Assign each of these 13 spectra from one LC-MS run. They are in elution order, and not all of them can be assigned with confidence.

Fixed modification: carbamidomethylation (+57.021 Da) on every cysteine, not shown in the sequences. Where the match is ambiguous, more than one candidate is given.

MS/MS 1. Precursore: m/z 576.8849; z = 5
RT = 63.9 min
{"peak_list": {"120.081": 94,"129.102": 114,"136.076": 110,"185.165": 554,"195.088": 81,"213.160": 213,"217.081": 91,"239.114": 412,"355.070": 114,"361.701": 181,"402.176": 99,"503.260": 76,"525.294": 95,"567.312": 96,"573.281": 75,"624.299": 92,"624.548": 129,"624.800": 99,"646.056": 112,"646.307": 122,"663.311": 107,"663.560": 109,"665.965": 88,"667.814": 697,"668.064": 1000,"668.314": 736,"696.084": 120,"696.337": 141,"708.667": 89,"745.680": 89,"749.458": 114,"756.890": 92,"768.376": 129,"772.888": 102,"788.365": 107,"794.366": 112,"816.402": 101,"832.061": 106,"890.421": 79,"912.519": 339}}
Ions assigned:
136.08 → Imm-Y
185.17 → a(2)
213.16 → b(2)
361.70 → y(5)++
503.26 → y(8)++
567.31 → y(9)++
573.28 → prec-H2O^5
665.97 → y(17)+++
708.67 → y(18)+++
768.38 → y(13)++
794.37 → y(20)+++
832.06 → y(21)+++
Plausible peptides:
1. VLSSIEQKSN[+0.9840]EEGSEEKGPEVREYR (55%)
2. VLSSIEQ[+0.9840]KSNEEGSEEKGPEVREYR (30%)
3. VLSSIEQKSNEEGSEEKGPEVREYR isolated at M+1 (5%)
Organism: Homo sapiens

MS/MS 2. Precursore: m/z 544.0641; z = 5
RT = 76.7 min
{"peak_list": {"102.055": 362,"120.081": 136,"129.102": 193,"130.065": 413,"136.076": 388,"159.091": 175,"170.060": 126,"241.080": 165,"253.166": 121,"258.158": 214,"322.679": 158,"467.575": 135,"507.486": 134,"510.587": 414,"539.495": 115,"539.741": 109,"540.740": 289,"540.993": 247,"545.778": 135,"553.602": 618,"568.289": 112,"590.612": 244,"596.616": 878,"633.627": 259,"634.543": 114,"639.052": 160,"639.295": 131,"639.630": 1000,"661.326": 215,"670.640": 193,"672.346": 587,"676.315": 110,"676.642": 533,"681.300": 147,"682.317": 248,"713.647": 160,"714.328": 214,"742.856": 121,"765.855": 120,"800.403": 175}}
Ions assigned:
102.06 → Imm-E
159.09 → Imm-W
253.17 → b(2)-NH3
467.58 → y(12)+++
510.59 → y(13)+++
553.60 → y(14)+++
596.62 → y(15)+++
639.63 → y(16)+++
672.35 → b(5)
682.32 → y(17)+++
800.40 → b(6)
Plausible peptides:
1. LRSWEQEEEEEEVRAREPGMAR (90%)
Elemental formula: C112H178N36O41S
Organism: Homo sapiens
Stretches of unproven order: L1-E5, E11-R22

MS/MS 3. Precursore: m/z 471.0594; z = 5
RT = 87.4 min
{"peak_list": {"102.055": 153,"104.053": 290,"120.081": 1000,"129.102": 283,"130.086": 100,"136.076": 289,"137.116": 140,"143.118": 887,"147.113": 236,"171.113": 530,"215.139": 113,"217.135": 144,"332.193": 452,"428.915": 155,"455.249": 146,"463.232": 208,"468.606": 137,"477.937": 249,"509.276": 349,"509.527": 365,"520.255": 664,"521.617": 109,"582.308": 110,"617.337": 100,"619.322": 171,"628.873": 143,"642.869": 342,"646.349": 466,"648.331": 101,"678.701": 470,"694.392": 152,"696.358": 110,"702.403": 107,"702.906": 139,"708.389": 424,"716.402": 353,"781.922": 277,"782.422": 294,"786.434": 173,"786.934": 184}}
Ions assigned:
104.05 → Imm-M
120.08 → Imm-F
129.10 → y(1)-H2O
130.09 → y(1)-NH3
143.12 → a(2)
147.11 → y(1)
171.11 → b(2)
332.19 → y(3)
463.23 → y(4)
520.26 → y(5)
617.34 → y(17)+++
619.32 → y(6)
646.35 → y(18)+++
678.70 → y(19)+++
Plausible peptides:
1. AVFPSIVGRPRHQGVMVGMGQK (90%)
Elemental formula: C103H171N33O26S2
Stretches of unproven order: A1-V2, I6-M16, G20-Q21

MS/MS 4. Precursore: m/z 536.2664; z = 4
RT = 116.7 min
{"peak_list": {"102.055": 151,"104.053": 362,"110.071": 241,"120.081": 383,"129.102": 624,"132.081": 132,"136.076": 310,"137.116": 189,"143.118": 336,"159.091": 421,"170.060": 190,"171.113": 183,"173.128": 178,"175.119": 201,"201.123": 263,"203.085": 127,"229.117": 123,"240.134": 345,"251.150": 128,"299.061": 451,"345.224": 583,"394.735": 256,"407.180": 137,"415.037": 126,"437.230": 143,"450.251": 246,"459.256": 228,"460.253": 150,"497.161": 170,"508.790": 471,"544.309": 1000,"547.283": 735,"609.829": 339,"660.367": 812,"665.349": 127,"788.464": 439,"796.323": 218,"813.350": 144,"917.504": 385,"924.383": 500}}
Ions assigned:
102.06 → Imm-E
104.05 → Imm-M
110.07 → Imm-H
143.12 → int. AV-CO
159.09 → Imm-W
171.11 → int. AV
173.13 → int. LS-CO
175.12 → y(1)
201.12 → int. LS
203.09 → int. MA
229.12 → int. VE
251.15 → int. LH
345.22 → y(3)
394.74 → y(7)++
437.23 → b(3)
450.25 → y(8)-H2O++
459.26 → y(8)++
460.25 → y(4)
497.16 → int. HN[+0.9840]ED
508.79 → y(9)++
544.31 → y(10)++
547.28 → y(5)
609.83 → y(11)++
660.37 → y(6)
665.35 → y(12)-NH3++
788.46 → y(7)
796.32 → b(6)
917.50 → y(8)
924.38 → b(7)
Plausible peptides:
1. WLHN[+0.9840]EDQMAVEKLSDGIR (85%)
2. WLHNEDQ[+0.9840]MAVEKLSDGIR (10%)
These differ only in where the modification sits.
Elemental formula: C92H144N26O31S
Organism: Homo sapiens
Stretches of unproven order: W1-H3, N4-D6, G16-I17

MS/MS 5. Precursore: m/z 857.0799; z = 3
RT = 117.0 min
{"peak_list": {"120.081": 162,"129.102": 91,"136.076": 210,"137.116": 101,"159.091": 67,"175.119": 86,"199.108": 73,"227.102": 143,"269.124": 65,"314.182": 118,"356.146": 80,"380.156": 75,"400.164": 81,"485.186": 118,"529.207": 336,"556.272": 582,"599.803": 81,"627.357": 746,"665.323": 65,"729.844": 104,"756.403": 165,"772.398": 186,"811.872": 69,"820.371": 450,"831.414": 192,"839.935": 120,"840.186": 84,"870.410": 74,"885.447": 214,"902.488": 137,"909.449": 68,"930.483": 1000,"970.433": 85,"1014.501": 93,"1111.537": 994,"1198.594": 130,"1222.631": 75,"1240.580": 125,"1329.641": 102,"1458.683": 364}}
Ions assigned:
136.08 → Imm-Y
159.09 → Imm-W
175.12 → y(1)
199.11 → int. EP-CO
227.10 → int. EP
269.12 → int. PGGG
314.18 → y(7)++
356.15 → int. EPE
400.16 → int. PGGGM
485.19 → int. EPEE
529.21 → int. PGGGME
556.27 → y(11)++
599.80 → b(11)++
627.36 → y(7)
665.32 → b(12)++
729.84 → b(13)++
756.40 → y(8)
820.37 → y(17)++
831.41 → b(6)
885.45 → y(9)
902.49 → a(7)
930.48 → b(7)
1111.54 → y(11)
1198.59 → b(11)
1240.58 → y(12)
1329.64 → b(12)
1458.68 → b(13)
Plausible peptides:
1. YPDRWIVPGGGMEPEEEPGGAAVR (90%)
Elemental formula: C113H169N31O36S
Stretches of unproven order: Y1-I6, P8-G11, P14-E15, P18-V23

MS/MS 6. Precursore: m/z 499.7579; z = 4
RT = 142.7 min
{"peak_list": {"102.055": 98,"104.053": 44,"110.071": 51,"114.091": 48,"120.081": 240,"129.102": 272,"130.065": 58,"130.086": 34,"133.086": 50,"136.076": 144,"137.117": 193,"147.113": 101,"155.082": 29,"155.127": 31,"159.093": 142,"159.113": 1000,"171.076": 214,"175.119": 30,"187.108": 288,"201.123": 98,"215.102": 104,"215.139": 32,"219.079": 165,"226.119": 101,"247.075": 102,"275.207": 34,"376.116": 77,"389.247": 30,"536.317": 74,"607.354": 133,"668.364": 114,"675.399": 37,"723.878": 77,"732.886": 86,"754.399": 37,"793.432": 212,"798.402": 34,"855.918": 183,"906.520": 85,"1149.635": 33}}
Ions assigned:
102.06 → Imm-E
104.05 → Imm-M
120.08 → Imm-F
129.10 → y(1)-H2O
130.09 → y(1)-NH3
147.11 → y(1)
159.09 → Imm-W
159.11 → a(2)
187.11 → b(2)
215.10 → int. VN[+0.9840]
219.08 → int. N[+0.9840]M-CO
247.08 → int. N[+0.9840]M
275.21 → y(2)
376.12 → int. N[+0.9840]ME
389.25 → y(3)
536.32 → y(4)
607.35 → y(5)
668.36 → y(10)++
723.88 → y(11)-H2O++
732.89 → y(11)++
793.43 → y(6)
798.40 → y(12)++
855.92 → y(13)++
906.52 → y(7)
1149.64 → y(9)
Plausible peptides:
1. SVVN[+0.9840]MEWDKIWAFNKK (98%)
Elemental formula: C93H138N22O25S
Organism: Homo sapiens
Stretches of unproven order: S1-V2, D8-K9

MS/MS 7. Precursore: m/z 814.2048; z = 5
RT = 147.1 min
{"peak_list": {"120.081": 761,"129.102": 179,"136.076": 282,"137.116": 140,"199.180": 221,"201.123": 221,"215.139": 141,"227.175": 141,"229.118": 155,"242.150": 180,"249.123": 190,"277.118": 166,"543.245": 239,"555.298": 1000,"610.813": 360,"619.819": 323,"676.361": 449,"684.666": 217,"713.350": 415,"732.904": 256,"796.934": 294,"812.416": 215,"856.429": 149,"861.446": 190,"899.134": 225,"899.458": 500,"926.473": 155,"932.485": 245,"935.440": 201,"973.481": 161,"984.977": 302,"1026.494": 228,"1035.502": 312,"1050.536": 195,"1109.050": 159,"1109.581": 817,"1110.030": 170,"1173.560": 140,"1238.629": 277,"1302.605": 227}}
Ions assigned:
120.08 → Imm-F
136.08 → Imm-Y
199.18 → int. LI-CO
201.12 → int. VT
227.18 → int. LI
242.15 → int. GAL
249.12 → int. TF
277.12 → int. FE
543.25 → y(4)
555.30 → y(10)++
610.81 → y(11)-H2O++
619.82 → y(11)++
676.36 → y(12)++
713.35 → y(6)
732.90 → y(13)++
796.93 → y(15)++
812.42 → y(7)
861.45 → y(16)++
899.46 → y(8)
935.44 → b(15)++
984.98 → b(16)++
1026.49 → b(17)-H2O++
1035.50 → b(17)++
1109.58 → y(10)
1173.56 → b(19)++
1238.63 → y(11)
Plausible peptides:
1. FYKHNAAFCYKLPDNVTFEEGALIEPLSVGIHACR (90%)
Elemental formula: C185H276N48O52S2
Organism: Homo sapiens
Stretches of unproven order: F1-N15, F18-E19, G21-A22, P26-L27, G30-I31, H32-R35

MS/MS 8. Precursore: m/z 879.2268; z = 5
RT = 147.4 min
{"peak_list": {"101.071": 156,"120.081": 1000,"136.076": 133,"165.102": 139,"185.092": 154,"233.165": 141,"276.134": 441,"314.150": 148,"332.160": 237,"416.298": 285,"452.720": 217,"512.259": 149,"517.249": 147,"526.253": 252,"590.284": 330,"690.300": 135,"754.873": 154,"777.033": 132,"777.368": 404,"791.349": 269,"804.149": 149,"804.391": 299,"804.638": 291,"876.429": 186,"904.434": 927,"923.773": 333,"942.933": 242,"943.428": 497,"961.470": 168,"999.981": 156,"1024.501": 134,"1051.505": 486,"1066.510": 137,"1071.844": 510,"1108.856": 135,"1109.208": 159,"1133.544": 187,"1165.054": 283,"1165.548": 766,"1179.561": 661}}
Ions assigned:
101.07 → Imm-Q
120.08 → Imm-F
136.08 → Imm-Y
185.09 → int. PS
276.13 → int. FQ
314.15 → int. PSF-H2O
332.16 → int. PSF
416.30 → y(3)
452.72 → b(7)++
517.25 → b(8)-H2O++
526.25 → b(8)++
590.28 → b(9)++
690.30 → b(5)
791.35 → b(6)
904.43 → b(7)
923.77 → y(24)+++
961.47 → y(25)+++
1051.51 → b(8)
1071.84 → y(28)+++
1179.56 → b(9)
Plausible peptides:
1. FRCPETLFQPSFIGMESAGIHETTYNSIMKCDIDIRK (60%)
2. something else (40%)

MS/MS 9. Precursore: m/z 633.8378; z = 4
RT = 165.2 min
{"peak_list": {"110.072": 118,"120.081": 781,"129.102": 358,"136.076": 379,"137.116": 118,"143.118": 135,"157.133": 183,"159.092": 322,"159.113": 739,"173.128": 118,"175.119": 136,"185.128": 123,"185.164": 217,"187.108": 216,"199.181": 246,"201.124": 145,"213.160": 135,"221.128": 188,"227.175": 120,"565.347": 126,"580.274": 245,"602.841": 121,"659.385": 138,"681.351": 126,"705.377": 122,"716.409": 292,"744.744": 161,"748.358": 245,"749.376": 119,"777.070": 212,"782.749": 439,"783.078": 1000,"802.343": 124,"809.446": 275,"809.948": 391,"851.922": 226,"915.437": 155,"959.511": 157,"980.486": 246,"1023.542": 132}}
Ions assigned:
120.08 → Imm-F
129.10 → y(1)-H2O
157.13 → int. AI-CO
159.09 → Imm-W
159.11 → a(2)
185.13 → int. AI
187.11 → b(2)
199.18 → int. LL-CO
227.18 → int. LL
602.84 → y(10)++
659.39 → y(11)++
716.41 → y(12)++
777.07 → b(20)+++
782.75 → y(20)+++
783.08 → y(20)+++ isotope
809.45 → y(13)++
809.95 → y(13)++ isotope
915.44 → b(9)
1023.54 → y(17)++
Plausible peptides:
1. SVN[+0.9840]GKEDAIWNLLRQAQEKFGK (90%)
Elemental formula: C112H178N32O35
Organism: Homo sapiens
Stretches of unproven order: S1-V2, N3-K5, E6-I9, L13-F20, G21-K22

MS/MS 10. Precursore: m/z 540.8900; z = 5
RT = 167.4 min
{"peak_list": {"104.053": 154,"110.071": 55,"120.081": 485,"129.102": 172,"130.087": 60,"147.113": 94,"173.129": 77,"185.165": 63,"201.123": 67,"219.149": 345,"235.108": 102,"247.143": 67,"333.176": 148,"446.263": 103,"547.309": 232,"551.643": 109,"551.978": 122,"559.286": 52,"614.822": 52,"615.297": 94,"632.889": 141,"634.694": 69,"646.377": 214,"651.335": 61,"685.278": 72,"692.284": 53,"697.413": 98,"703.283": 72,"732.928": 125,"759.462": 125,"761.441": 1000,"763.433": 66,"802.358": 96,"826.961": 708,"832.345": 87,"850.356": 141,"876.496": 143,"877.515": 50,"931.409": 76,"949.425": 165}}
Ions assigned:
104.05 → Imm-M
110.07 → Imm-H
120.08 → Imm-F
129.10 → y(1)-H2O
130.09 → y(1)-NH3
147.11 → y(1)
173.13 → int. TV-CO
201.12 → int. TV
219.15 → a(2)
247.14 → b(2)
333.18 → y(3)
446.26 → y(4)
547.31 → y(5)
551.64 → y(15)+++
551.98 → y(15)+++ isotope
632.89 → y(11)++
646.38 → y(6)
697.41 → y(12)++
732.93 → y(13)++
759.46 → y(7)
761.44 → y(14)++
826.96 → y(15)++
876.50 → y(16)++
931.41 → b(9)-H2O
949.43 → b(9)
Plausible peptides:
1. VFDKEGN[+0.9840]GTVMGAEIRHVLVTLGEK (98%)
Elemental formula: C118H194N32O38S
Organism: Homo sapiens
Stretches of unproven order: V1-F2, D3-T9, I15-V18, G23-E24

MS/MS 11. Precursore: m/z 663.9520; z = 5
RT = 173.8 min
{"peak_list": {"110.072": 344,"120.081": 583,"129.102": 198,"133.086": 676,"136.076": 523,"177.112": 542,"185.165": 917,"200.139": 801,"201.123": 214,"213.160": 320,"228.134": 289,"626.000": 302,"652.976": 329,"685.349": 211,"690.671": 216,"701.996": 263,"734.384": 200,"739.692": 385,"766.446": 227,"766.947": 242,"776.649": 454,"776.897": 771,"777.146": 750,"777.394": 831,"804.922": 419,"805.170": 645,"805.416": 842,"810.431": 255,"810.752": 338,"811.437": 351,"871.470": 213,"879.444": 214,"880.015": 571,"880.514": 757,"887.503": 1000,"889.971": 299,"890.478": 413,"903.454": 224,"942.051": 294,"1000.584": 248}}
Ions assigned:
110.07 → Imm-H
120.08 → Imm-F
129.10 → y(1)-H2O
185.17 → a(2)
200.14 → y(2)-H2O
201.12 → y(2)-NH3
213.16 → b(2)
811.44 → b(8)
887.50 → y(8)
1000.58 → y(9)
Plausible peptides:
1. VLGNPKSDEM[+15.9949]NVKVLDFEHFLPMLQTVAK (60%)
2. something else (40%)

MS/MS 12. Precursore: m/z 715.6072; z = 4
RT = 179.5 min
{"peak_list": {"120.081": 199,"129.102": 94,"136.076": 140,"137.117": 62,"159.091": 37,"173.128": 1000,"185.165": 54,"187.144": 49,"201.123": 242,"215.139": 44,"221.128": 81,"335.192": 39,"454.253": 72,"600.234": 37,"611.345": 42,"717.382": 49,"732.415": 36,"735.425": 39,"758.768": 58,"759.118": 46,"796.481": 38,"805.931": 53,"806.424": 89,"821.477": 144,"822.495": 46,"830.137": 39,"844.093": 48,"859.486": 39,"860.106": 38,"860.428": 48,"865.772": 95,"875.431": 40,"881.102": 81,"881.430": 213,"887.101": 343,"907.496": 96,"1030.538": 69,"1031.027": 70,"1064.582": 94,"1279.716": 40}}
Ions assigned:
120.08 → Imm-F
129.10 → y(1)-H2O
136.08 → Imm-Y
159.09 → Imm-W
173.13 → a(2)
201.12 → b(2)
335.19 → y(3)
611.35 → y(5)
732.42 → y(13)++
805.93 → y(14)++
821.48 → y(7)
844.09 → y(22)+++
887.10 → y(23)+++
1030.54 → y(18)++
1064.58 → y(9)
1279.72 → y(11)
Plausible peptides:
1. SIEDFAHSSFQM[+15.9949]ALSKGWPLYLSTK (90%)
Elemental formula: C131H195N31O39S
Organism: Homo sapiens
Stretches of unproven order: S1-I2, D4-H7, S8-Q11, A13-L14, S15-K16, G17-W18, P19-L20, Y21-L22, S23-K25

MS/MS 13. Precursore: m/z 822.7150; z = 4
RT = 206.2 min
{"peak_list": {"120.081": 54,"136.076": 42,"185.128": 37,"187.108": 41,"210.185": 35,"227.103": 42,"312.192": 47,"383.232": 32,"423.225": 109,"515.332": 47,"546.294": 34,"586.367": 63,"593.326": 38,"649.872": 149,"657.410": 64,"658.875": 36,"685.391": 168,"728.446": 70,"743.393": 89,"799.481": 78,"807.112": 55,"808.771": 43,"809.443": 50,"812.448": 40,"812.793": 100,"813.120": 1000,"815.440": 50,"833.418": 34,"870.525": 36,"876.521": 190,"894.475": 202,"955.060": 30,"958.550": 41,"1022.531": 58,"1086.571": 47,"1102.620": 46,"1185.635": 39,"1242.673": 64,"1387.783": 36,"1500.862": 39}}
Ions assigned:
136.08 → Imm-Y
312.19 → b(3)
383.23 → int. TAIP
515.33 → y(5)
546.29 → int. PLTAY
586.37 → y(6)
593.33 → y(13)++
657.41 → y(7)
728.45 → y(8)
799.48 → y(9)
870.53 → y(10)
876.52 → b(9)
894.48 → y(19)++
1102.62 → b(11)
1185.64 → y(13)
1242.67 → y(14)
1387.78 → b(14)
1500.86 → b(15)
Plausible peptides:
1. TPLPSAPVLPELTAIPLTAYGPM[+15.9949]AAAAAAAAVVR (90%)
Elemental formula: C150H247N37O43S
Organism: Homo sapiens
Stretches of unproven order: T1-L3, P4-L9, P10-E11, L12-A14, P16-Y20, P22-A24, A30-R34

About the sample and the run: The sample analysed here came from Homo sapiens. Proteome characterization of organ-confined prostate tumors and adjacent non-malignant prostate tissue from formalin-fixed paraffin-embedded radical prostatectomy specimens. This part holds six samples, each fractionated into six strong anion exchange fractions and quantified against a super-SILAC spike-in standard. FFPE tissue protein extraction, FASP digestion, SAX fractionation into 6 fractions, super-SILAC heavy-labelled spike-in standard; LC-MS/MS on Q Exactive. Sample conditions: material: prostate tissue, FFPE radical prostatectomy; extract: whole cell protein extract, FASP digest; method: super-SILAC spike-in, SAX fractionation, Q Exactive. Digestion was done with trypsin. Fragmentation was carried out by HCD.